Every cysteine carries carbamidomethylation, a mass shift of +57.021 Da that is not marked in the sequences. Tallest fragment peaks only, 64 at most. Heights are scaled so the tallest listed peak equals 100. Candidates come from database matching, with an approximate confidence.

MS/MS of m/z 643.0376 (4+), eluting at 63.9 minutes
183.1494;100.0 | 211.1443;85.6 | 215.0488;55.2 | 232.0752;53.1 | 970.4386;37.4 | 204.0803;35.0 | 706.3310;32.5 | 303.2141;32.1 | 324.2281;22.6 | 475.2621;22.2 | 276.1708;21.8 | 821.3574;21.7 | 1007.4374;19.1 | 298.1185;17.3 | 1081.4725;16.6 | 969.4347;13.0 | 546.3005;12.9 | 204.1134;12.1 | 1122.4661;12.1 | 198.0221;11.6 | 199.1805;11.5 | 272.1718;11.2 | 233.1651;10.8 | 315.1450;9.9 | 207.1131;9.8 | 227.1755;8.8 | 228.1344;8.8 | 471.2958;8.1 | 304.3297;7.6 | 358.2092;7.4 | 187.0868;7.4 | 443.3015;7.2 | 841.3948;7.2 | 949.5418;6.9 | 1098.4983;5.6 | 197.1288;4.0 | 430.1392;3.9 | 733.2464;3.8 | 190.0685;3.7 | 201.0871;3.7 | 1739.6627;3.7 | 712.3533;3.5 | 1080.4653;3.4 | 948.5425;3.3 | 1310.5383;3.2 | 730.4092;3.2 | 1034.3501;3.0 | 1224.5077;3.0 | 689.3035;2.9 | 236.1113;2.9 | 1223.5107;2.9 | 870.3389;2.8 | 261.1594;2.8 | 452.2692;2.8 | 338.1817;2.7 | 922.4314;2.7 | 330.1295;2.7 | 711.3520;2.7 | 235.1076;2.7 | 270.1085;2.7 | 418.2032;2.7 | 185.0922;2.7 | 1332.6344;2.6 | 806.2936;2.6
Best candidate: ACPLIFKPDGCSTDWDCAGDRK
ID confidence: very high
Modifications: only the fixed ones
Chemical formula: C108H165N31O36S3
Theoretical neutral mass: 2568.1196 Da
Intensity explained: 35%
Marked peaks:
183.1494;100.0 "n/a" | 211.1443;85.6 "n/a" | 215.0488;55.2 "n/a" | 232.0752;53.1 "b2" | 970.4386;37.4 "n/a" | 204.0803;35.0 "a2" | 706.3310;32.5 "y6" | 303.2141;32.1 "y2" | 324.2281;22.6 "int PLI" | 475.2621;22.2 "y4" | 276.1708;21.8 "n/a" | 821.3574;21.7 "y7" | 1007.4374;19.1 "y8" | 298.1185;17.3 "n/a" | 1081.4725;16.6 "n/a" | 969.4347;13.0 "n/a" | 546.3005;12.9 "y5" | 204.1134;12.1 "n/a" | 1122.4661;12.1 "y9" | 198.0221;11.6 "n/a" | 199.1805;11.5 "n/a" | 272.1718;11.2 "n/a" | 233.1651;10.8 "n/a" | 315.1450;9.9 "n/a" | 207.1131;9.8 "n/a" | 227.1755;8.8 "n/a" | 228.1344;8.8 "n/a" | 471.2958;8.1 "int PLIF" | 304.3297;7.6 "n/a" | 358.2092;7.4 "n/a" | 187.0868;7.4 "n/a" | 443.3015;7.2 "n/a" | 841.3948;7.2 "n/a" | 949.5418;6.9 "n/a" | 1098.4983;5.6 "n/a" | 197.1288;4.0 "n/a" | 430.1392;3.9 "int PDGC" | 733.2464;3.8 "n/a" | 190.0685;3.7 "n/a" | 201.0871;3.7 "n/a" | 1739.6627;3.7 "y15" | 712.3533;3.5 "n/a" | 1080.4653;3.4 "n/a" | 948.5425;3.3 "n/a" | 1310.5383;3.2 "y11" | 730.4092;3.2 "n/a" | 1034.3501;3.0 "n/a" | 1224.5077;3.0 "y10 isotope" | 689.3035;2.9 "y6-NH3" | 236.1113;2.9 "n/a" | 1223.5107;2.9 "y10" | 870.3389;2.8 "y15²⁺" | 261.1594;2.8 "n/a" | 452.2692;2.8 "n/a" | 338.1817;2.7 "n/a" | 922.4314;2.7 "n/a" | 330.1295;2.7 "n/a" | 711.3520;2.7 "n/a" | 235.1076;2.7 "n/a" | 270.1085;2.7 "int PDG" | 418.2032;2.7 "n/a" | 185.0922;2.7 "n/a" | 1332.6344;2.6 "n/a" | 806.2936;2.6 "n/a"

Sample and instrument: The peptides come from proteins digested with trypsin. Run on Q Exactive.